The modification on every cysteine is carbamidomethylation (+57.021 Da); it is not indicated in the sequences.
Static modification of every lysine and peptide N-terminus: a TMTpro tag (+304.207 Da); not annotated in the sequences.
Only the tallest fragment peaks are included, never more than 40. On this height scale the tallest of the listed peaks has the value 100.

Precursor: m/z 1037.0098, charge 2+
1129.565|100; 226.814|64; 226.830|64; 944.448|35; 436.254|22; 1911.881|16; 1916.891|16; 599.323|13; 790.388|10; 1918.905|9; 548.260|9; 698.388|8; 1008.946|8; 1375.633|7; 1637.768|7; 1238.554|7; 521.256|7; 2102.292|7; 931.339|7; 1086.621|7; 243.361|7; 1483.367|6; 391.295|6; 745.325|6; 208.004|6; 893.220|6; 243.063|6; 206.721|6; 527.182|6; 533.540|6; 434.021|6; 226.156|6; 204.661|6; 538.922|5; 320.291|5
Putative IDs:
1) MYVMDPLELEAMGNR (high)
Formula: C83[13C]7H146N20[15N]2O27S3; Calculated monoisotopic mass: 2072.0065 Da; Explained intensity: 41%; Backbone bonds with an ion: 6 of 14; Measured neutral mass: 2072.005 Da
Annotation: [(1129.565, "y10+"), (944.448, "b5+"), (436.254, "b1+"), (599.323, "b2+"), (790.388, "y7+"), (548.260, "y5+"), (698.388, "b3+"), (1375.633, "y12+"), (1637.768, "y14+")]

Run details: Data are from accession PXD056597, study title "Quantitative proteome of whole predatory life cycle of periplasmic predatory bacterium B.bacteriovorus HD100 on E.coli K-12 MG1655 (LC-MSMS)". The material is from Bdellovibrio bacteriovorus HD100. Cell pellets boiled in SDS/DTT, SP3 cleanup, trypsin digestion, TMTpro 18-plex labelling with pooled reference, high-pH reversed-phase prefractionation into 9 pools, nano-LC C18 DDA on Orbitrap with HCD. Conditions of this sample: strain: HD100 and K-12 MG1655; material: cell pellet; genotype: wild type; medium: Ca/HEPES buffer. The digesting enzyme was trypsin. The instrument used was Orbitrap Fusion Lumos.